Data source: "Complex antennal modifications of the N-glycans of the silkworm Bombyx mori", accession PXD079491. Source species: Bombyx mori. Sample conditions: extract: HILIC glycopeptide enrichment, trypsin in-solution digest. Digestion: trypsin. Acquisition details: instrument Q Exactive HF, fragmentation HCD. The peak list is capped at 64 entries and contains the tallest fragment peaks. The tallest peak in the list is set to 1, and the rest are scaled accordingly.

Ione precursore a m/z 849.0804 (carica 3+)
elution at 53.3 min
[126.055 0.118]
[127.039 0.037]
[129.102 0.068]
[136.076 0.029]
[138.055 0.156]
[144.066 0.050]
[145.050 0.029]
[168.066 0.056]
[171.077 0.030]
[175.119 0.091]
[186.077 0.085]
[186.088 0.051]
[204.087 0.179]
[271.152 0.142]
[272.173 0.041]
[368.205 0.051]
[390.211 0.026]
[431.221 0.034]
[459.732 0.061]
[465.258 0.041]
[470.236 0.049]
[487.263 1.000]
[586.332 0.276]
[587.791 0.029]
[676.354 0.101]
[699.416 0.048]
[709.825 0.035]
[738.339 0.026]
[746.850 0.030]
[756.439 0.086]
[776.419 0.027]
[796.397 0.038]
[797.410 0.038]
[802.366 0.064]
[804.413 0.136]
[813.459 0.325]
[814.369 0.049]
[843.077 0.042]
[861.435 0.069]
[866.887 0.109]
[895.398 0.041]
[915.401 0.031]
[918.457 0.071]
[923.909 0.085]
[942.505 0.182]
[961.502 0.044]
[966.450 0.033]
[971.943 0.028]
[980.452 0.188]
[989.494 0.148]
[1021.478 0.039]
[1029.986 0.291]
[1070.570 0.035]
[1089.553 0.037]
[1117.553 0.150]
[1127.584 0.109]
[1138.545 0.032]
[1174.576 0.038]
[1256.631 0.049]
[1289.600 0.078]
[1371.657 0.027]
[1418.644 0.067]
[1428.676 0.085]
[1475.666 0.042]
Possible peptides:
  [+57.0215]-RGPPPNQGGAQGDEGQEGGIVPSQR (60%)
  something else (40%)
Labelled peaks:
- y1, 175.119
- internal-QG, 186.088
- b2, 271.152
- b3, 368.205
- y3, 390.211
- b8++, 431.221
- b9++, 459.732
- b4, 465.258
- y4-NH3, 470.236
- y4, 487.263
- y5, 586.332
- b12++, 587.791
- b6, 676.354
- y6, 699.416
- b14++, 709.825
- b15++, 738.339
- y7, 756.439
- a7, 776.419
- b16++, 802.366
- b7, 804.413
- y8, 813.459
- precursor-H2O+++, 843.077
- b8, 861.435
- b17++, 866.887
- b18++, 895.398
- b19-NH3++, 915.401
- b9, 918.457
- b19++, 923.909
- y9, 942.505
- a10, 961.502
- b20-NH3++, 971.943
- b20++, 980.452
- b10, 989.494
- b21-NH3++, 1021.478
- b21++, 1029.986
- y10, 1070.570
- a11, 1089.553
- b11, 1117.553
- y11, 1127.584
- b12, 1174.576
- y12, 1256.631
- b13, 1289.600
- y13, 1371.657
- b14, 1418.644
- y14, 1428.676
- b15, 1475.666